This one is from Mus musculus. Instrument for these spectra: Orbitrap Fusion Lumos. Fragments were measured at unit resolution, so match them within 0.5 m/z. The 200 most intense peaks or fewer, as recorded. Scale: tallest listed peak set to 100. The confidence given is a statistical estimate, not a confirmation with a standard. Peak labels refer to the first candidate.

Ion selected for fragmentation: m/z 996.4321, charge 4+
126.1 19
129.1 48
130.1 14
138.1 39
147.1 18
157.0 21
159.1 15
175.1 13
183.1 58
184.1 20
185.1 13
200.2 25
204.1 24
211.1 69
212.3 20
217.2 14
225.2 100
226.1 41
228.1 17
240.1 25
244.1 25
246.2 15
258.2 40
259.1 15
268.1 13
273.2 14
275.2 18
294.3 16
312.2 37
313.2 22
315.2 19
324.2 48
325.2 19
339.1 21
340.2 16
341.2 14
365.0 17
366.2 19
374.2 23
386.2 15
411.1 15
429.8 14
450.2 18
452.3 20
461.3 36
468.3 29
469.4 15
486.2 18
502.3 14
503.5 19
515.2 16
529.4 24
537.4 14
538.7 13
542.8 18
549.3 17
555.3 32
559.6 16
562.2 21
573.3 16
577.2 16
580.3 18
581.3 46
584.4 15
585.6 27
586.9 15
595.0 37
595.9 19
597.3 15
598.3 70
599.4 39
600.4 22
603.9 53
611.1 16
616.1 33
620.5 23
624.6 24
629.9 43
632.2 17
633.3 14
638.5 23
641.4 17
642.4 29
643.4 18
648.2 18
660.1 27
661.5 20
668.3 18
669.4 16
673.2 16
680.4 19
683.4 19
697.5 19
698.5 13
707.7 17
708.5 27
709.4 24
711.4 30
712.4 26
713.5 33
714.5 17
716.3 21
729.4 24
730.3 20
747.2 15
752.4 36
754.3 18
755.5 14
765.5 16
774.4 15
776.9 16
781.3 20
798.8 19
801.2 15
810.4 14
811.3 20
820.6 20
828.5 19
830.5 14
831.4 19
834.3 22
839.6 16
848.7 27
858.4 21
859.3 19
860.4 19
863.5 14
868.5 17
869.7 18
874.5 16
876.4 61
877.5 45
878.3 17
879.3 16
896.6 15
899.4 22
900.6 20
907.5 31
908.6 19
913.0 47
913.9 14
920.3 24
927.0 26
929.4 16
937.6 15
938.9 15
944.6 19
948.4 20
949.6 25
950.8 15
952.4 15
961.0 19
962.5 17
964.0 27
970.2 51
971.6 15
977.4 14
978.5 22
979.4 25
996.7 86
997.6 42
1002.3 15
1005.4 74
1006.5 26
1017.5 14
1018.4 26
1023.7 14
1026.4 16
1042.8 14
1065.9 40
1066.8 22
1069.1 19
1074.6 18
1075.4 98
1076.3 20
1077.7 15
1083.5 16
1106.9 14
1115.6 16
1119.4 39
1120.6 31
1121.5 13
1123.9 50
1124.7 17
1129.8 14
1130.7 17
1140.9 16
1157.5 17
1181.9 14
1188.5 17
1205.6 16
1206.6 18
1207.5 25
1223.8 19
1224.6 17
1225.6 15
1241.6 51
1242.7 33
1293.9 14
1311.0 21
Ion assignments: 129.1 is y1-H2O | 138.1 is y2²⁺ | 147.1 is y1 | 225.2 is b2 | 275.2 is y2 | 312.2 is b3 | 461.3 is y4 | 486.2 is b5 | 573.3 is b6 | 598.3 is y5 | 603.9 is b12²⁺ | 713.5 is y6 | 714.5 is y6 isotope | 729.4 is b8-H2O | 828.5 is y7 | 858.4 is b9-H2O | 876.4 is b9 | 899.4 is y8 | 1005.4 is b10 | 1006.5 is b10 isotope | 1075.4 is y20²⁺ | 1119.4 is b11 | 1120.6 is b11 isotope | 1123.9 is y21²⁺ | 1188.5 is b12-H2O | 1241.6 is y12 | 1242.7 is y12 isotope
First choice: SHSSSSSSEENSSSSAAQPLLAGEKES(ph)PSSAADDHSVQK (prob. 90%); else SHSSSSSSEENSSSSAAQPLLAGEKESPS(ph)SAADDHSVQK (prob. 5%)
The peaks do not settle the modification site.
Molecular formula: C155H249N48O73P | Calculated monoisotopic mass: 3981.6985 Da | Explained intensity: 23% | Bond coverage: 18 of 38 | Organism: Mus musculus | Order taken from the database: S1-H2, S7-E9, S13-Q18, L20-S27, P28-A31, S36-V37